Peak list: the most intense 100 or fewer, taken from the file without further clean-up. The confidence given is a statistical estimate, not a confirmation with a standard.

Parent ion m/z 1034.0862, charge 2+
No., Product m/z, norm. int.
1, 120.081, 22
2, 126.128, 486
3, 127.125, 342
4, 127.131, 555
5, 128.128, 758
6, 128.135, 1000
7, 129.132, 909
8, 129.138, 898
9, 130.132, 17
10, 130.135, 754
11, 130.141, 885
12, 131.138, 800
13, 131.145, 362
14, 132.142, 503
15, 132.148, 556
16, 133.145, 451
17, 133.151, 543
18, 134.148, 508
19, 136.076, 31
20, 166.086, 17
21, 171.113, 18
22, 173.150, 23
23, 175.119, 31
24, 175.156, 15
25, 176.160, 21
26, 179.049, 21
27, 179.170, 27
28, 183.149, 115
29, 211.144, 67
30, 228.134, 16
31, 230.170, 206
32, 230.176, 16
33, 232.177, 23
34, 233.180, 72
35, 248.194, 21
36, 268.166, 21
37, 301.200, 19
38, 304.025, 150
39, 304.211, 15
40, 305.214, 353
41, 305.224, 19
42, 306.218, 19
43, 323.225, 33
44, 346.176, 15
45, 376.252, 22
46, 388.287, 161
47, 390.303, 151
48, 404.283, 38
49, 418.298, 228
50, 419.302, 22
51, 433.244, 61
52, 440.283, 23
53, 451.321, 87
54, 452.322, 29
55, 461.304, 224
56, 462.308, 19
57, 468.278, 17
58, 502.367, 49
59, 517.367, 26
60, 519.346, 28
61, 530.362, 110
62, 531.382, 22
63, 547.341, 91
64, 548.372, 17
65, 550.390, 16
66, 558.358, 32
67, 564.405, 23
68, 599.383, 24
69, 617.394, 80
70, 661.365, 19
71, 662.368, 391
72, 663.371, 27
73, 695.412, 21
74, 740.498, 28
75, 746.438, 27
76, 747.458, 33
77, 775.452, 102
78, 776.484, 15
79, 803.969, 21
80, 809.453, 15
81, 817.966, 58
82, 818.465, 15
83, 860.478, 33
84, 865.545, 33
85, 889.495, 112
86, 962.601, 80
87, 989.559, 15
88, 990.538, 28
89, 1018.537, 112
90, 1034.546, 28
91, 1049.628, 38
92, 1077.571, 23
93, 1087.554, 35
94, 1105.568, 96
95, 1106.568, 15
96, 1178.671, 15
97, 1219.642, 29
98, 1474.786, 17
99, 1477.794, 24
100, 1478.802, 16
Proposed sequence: (tmtpro)-LEDINESPK(tmtpro)PLGF
Probability correct: 99%
Elemental formula: C82[13C]14H153N17[15N]4O28
Theoretical neutral mass: 2066.1545 Da
Matched intensity: 86%
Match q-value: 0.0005
Taxon: Rattus norvegicus
Ion assignments: 166.086 is y1; 433.244 is y4; 865.545 is y5; 962.601 is y6; 1049.628 is y7; 1178.671 is y8; 418.298 is b1; 547.341 is b2; 662.368 is b3; 775.452 is b4; 889.495 is b5; 1018.537 is b6; 1105.568 is b7; 817.966 is b9^2; 1087.554 is b7-18; 809.453 is b9-17^2; 390.303 is a1; 519.346 is a2; 747.458 is a4; 990.538 is a6; 1077.571 is a7; 268.166 is int. PLG; 599.383 is int. SPK(tmtpro)-18; 617.394 is int. SPK(tmtpro); 740.498 is int. PK(tmtpro)PL; 746.438 is int. ESPK(tmtpro); 120.081 is immonium F; 305.214 is whole tag; 126.128 is tag reporter; 127.125 is tag reporter; 127.131 is tag reporter; 128.128 is tag reporter; 128.135 is tag reporter; 129.132 is tag reporter; 129.138 is tag reporter; 130.132 is tag reporter; 130.135 is tag reporter; 130.141 is tag reporter; 131.138 is tag reporter; 131.145 is tag reporter; 132.142 is tag reporter; 132.148 is tag reporter; 133.145 is tag reporter; 133.151 is tag reporter; 134.148 is tag reporter; 306.218 is whole tag+i; 419.302 is b1+i; 663.371 is b3+i; 818.465 is b9^2+i; 1106.568 is b7+i

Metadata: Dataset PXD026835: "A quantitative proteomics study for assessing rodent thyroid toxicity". Sampled organism(s): Rattus norvegicus. Sample conditions: strain: Wistar (RjHan:WI), male; material: liver; fraction: 1. Digestion: trypsin. Acquired on Q Exactive HF with HCD.